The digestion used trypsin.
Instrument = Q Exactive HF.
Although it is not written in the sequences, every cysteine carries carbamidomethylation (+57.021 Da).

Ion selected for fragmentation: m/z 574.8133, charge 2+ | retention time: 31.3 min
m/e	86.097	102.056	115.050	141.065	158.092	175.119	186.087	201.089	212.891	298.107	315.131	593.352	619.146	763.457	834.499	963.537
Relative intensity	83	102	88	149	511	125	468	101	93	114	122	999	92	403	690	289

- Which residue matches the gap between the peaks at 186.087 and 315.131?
  A residue mass of 129.043, that of glutamate (E), matches the observed gap of 129.044.

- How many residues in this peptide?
  Peptide length = 11 residues.

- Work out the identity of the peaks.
  imm(L/I) 86.097 | imm(E) 102.056 | a_2 158.092 | y_1 175.119 | b_2 186.087 | AE internal 201.089 | b_3-NH3 298.107 | b_3 315.131 | y_5 593.352 | y_7 763.457 | y_8 834.499 | y_9 963.537

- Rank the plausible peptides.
  NAEAGIPAHIR (0.99)

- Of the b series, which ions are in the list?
  b2 and b3.

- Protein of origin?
  Polyphosphate kinase (ppk, A0AAJ5V9S4, Microbacterium maritypicum), residues 552 to 562; it is shared, with other genes numbering 1.